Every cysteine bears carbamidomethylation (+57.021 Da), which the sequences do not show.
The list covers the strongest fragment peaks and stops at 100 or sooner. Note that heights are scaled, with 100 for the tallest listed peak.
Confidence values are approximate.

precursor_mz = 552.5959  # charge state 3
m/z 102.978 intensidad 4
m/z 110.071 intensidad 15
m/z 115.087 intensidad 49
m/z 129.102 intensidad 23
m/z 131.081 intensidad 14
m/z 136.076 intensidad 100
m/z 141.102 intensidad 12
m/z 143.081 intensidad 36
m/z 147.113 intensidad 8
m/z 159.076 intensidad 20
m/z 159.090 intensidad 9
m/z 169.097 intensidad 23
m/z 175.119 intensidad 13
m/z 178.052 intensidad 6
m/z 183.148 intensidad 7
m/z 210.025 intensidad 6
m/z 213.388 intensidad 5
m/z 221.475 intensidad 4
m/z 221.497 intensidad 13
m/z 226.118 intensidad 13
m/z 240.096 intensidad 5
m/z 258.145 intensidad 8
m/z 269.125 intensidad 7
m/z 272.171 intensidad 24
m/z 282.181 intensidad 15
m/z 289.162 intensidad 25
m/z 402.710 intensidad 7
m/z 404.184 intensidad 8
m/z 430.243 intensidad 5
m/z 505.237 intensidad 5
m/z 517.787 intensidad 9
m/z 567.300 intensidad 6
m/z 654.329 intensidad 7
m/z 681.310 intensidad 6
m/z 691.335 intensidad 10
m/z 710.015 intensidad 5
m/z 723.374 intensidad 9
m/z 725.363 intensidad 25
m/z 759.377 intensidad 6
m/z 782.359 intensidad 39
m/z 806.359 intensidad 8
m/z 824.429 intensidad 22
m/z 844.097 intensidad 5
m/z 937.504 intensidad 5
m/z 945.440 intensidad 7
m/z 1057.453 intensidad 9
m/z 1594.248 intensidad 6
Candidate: AAGGTAVANHDSVTDGGR
Match probability: 0.90
Competing matches: none close
Modified residues: none
Calculated mass: 1654.7659 Da
Intensity explained: 26%
Bonds covered: 8 of 17
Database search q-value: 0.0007
Order not shown by the fragments: G3-A8, N9-H10, S12-V13
Fragment matches: 175.119: y1 | 289.162: y3 | 404.184: y4 | 505.237: y5 | 691.335: y7 | 806.359: y8 | 1057.453: y10 | 143.081: b2 | 115.087: a2 | 110.071: imm H

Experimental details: Protein cleavage by trypsin. The data come from Orbitrap Fusion. Fragment peaks have been charge-reduced to 1+ wherever their charge could be determined.